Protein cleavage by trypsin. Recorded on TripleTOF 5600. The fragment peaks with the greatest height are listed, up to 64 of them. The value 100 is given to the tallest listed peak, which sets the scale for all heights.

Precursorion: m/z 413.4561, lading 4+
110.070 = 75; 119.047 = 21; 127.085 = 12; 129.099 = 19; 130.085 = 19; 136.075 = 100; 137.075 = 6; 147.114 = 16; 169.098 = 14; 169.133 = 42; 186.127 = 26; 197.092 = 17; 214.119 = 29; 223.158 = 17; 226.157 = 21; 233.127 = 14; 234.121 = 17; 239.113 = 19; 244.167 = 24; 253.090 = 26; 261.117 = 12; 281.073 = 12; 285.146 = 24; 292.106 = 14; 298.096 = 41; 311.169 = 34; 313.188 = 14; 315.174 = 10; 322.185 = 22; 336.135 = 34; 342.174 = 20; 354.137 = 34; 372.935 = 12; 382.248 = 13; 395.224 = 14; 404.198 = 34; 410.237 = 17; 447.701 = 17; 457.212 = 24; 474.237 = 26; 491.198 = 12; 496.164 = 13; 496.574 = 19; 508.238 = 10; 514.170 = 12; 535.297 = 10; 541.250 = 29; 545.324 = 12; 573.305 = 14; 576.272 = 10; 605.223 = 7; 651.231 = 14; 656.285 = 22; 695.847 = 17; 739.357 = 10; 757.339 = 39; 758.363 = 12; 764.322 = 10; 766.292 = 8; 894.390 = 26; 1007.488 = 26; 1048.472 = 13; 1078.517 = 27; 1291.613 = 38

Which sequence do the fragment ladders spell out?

A precursor at m/z 413.4561 with charge 4+ means a neutral mass of 1649.795 Da.

The y series is read from the C-terminus and starts from water plus a proton (19.018):
y1 147.114: +128.096 = K
y2 244.167: +97.053 = P
y3 404.198: +160.031 = C(+57.02)
y4 541.250: +137.052 = H
y5 656.285: +115.035 = D
y6 757.339: +101.054 = T
y7 894.390: +137.051 = H
y8 1007.488: +113.098 = L/I
y9 1078.517: +71.029 = A
y11 1291.613: +213.096 = possibly N + V (order not shown)
Subtract the last y ion from the whole peptide (MH+): 359.19 = a stretch of undetermined residues

The b-ion series, read from the N-terminus, with a start of 1.007 (one proton):
b? 474.237: +473.230 = a stretch of undetermined residues
b? 573.305: +99.068 = V

Joining the ladders at b 474.237 and y 1291.613: 114.04 = N

The steps fix <gap 359.19>NVALHTDHC[+57.0215]PK, where a mass stands for residues that they leave open. L is written for L/I.

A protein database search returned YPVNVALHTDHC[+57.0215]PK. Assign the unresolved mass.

The gap of 359.19 is YPV, calculated 359.185.
The peptide's calculated mass is 1649.798 Da.

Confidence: 0.99
Assignments:
m/z 110.070: immonium H
m/z 130.085: y1-NH3
m/z 136.075: immonium Y
m/z 147.114: y1
m/z 214.119: internal VN
m/z 226.157: y2-H2O
m/z 233.127: a2
m/z 239.113: internal HT
m/z 244.167: y2
m/z 298.096: internal HC[+57.0215]
m/z 313.188: internal VNV
m/z 404.198: y3
m/z 447.701: y7^2
m/z 457.212: b4-NH3
m/z 474.237: b4
m/z 514.170: internal TDHC[+57.0215]
m/z 541.250: y4
m/z 573.305: b5
m/z 656.285: y5
m/z 695.847: y12^2
m/z 757.339: y6
m/z 894.390: y7
m/z 1007.488: y8
m/z 1078.517: y9
m/z 1291.613: y11